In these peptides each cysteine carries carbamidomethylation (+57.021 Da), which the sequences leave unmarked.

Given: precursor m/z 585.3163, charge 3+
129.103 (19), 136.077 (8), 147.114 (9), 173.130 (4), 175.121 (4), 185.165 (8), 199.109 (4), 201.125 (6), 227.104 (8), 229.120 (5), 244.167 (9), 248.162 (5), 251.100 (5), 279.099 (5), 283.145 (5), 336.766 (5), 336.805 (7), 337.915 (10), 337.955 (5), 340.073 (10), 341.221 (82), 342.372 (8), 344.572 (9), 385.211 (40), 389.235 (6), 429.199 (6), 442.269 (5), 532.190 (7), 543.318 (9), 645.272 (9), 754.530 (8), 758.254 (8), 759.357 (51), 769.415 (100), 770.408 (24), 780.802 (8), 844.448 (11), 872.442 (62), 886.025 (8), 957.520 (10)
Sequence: KVASEDEIIPETTPPK, probability 0.99
Mods: none; Theoretical neutral mass: 1752.9145 Da; Error: +7.1 ppm; Matched intensity: 68%; Bond coverage: 8 of 15; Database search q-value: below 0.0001; Observed mass: 1752.927 Da; Order not fixed by the main ion series: K1-E7, P10-E11
Explained peaks: 129.103 y1-H2O+ | 147.114 y1+ | 199.109 internal-TP | 227.104 internal-PE | 244.167 y2+ | 341.221 y3+ | 385.211 y7++ | 429.199 internal-PETT | 442.269 y4+ | 543.318 y5+ | 759.357 b7+ | 769.415 y7+ | 844.448 a8+ | 872.442 b8+

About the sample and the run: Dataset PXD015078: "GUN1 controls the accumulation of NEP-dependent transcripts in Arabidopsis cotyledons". Source organism: Arabidopsis thaliana. Soluble proteins from ground 6 DAS seedlings in HEPES buffer, short SDS-PAGE, in-gel trypsin digestion; nanoLC on a 40 cm C18 column, 60 min gradient, Q Exactive HF DDA (top 30). Conditions of this sample: strain: Col-0; genotype: wild type; material: seedlings (cotyledons); treatment: lincomycin; time: 6 days after sowing; extract: soluble protein fraction. The digesting enzyme was trypsin.